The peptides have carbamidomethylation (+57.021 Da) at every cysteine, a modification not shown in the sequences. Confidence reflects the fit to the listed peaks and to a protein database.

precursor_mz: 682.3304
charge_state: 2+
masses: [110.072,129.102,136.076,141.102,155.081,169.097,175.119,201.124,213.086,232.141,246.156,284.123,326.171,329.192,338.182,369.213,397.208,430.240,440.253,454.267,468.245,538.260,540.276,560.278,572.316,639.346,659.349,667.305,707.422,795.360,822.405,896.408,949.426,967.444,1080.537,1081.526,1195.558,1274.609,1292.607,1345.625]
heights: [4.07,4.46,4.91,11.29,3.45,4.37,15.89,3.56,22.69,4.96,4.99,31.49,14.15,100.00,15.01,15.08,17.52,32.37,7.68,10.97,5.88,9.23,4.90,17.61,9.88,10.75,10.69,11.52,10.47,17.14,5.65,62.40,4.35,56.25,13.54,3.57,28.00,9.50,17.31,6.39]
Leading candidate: APDLATQEAEYR
How sure: near certain, 99%
Calculated mass: 1362.6416 Da | Error: +3.4 ppm | Share of listed intensity explained: 61% | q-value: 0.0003 | Observed mass: 1362.646 Da | Residues the ladder does not order: A9-E10
Peak identities:
- y7, 896.408
- y8, 967.444
- b3, 284.123
- y10, 1195.558
- int(PD), 213.086
- b4, 397.208
- y11, 1292.607
- y6, 795.360
- y1, 175.119
- a4, 369.213
- y2, 338.182
- int(PDL), 326.171
- y9, 1080.537
- y5, 667.305
- a2, 141.102
- y11-H2O, 1274.609
- y4, 538.260
- a5, 440.253
- b5, 468.245
- imm(Y), 136.076
- b2, 169.097
- y8-H2O, 949.426

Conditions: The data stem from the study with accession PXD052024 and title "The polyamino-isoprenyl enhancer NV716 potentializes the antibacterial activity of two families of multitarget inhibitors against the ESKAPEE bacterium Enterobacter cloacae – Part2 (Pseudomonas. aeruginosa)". The biological material was derived from Pseudomonas aeruginosa BWHPSA046. Conditions of this sample: strain: PAO1; material: total cell lysate; extract: streptavidin enrichment of desthiobiotin-clicked proteins. Digestion was done with trypsin. Measurements were performed with Q Exactive Plus as the instrument. Fragments with a clear isotope pattern were recalculated as singly charged ions.